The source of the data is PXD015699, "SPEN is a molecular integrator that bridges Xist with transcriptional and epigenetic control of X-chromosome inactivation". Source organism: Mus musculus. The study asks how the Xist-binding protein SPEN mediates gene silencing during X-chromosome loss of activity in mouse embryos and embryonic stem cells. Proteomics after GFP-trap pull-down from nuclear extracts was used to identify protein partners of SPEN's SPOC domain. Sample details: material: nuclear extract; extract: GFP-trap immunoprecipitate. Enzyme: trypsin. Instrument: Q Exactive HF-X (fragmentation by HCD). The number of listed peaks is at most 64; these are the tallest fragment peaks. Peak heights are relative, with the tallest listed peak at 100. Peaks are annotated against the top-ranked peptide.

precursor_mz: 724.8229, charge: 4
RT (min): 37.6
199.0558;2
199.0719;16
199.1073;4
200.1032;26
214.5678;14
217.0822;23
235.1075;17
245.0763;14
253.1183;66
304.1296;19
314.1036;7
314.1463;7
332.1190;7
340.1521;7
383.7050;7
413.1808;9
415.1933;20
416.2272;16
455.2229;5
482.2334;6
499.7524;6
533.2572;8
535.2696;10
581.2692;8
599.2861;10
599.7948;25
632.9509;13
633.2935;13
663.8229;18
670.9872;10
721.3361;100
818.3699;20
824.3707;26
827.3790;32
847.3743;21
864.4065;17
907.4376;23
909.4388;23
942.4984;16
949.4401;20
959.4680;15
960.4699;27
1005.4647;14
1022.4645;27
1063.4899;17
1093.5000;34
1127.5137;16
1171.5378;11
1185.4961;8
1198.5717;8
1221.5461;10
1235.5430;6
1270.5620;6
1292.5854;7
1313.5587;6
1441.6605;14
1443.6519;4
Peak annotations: int ES-H2O 199.0719 | int ES 217.0822 | y2-H2O 235.1075 | int DE 245.0763 | y2 253.1183 | y3 340.1521 | int ERE 415.1933 | b7-H2O++ 455.2229 | b8++ 499.7524 | b9++ 535.2696 | b10++ 599.7948 | b16+++ 632.9509 | b11++ 663.8229 | b12++ 721.3361 | b14-H2O++ 818.3699 | b14++ 827.3790 | b7-H2O 909.4388 | b17++ 1005.4647 | b19++ 1127.5137 | b10 1198.5717 | b21++ 1235.5430 | b22-NH3++ 1270.5620 | b23-H2O++ 1313.5587 | b12 1441.6605
First choice: KQQQEREAAEQDPDKDIDESESSSF (99%)
Modifications: none | Molecular formula: C117H182N34O52 | Monoisotopic mass: 2895.2642 Da | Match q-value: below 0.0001 | Precursor neutral mass: 2895.262 Da | Residues the ladder does not order: K1-A8, P13-D14, K15-D16, D18-E19, S20-E21, S24-F25